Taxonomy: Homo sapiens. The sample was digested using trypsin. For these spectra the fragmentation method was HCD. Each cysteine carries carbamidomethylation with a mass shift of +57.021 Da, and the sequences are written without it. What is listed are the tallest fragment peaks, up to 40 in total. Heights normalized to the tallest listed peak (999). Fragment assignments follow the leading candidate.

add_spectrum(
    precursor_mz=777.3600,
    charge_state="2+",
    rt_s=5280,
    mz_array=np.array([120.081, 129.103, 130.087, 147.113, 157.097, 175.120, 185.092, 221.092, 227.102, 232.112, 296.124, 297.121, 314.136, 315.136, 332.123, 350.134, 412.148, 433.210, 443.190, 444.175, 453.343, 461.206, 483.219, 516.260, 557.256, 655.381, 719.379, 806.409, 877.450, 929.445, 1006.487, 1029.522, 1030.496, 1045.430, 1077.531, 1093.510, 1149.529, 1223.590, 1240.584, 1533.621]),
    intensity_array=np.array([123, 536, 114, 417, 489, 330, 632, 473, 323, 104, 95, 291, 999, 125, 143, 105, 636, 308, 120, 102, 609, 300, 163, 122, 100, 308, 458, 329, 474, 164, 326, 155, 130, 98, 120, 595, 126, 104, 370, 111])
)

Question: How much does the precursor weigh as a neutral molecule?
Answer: 1552.705 Da, found by subtracting 1.00728 from the m/z and multiplying the difference by 2.

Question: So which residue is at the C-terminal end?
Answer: It is lysine (K).

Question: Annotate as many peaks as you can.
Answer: immonium F (120.081) | y1-H2O (129.103) | y1-NH3 (130.087) | y1 (147.113) | a2 (157.097) | b2 (185.092) | int(PE) (227.102) | b3-H2O (296.124) | b3 (314.136) | a4 (433.210) | b4-H2O (443.190) | b4 (461.206) | y6-CH4SO (655.381) | y6 (719.379) | y7 (806.409) | y8 (877.450) | y9 (1006.487) | y10-CH4SO (1029.522) | y10 (1093.510) | y11 (1240.584)

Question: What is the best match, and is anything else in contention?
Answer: {"SPEFSEASPQM[Oxidation]SLK": "very strong"}

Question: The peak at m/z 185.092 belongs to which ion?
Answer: The signal at m/z 185.092 corresponds to b2, namely the first 2 residues (SP), charge 1+.

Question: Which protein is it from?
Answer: Serine/threonine-protein kinase Nek1 (NEK1, Q96PY6), residues 874 to 887.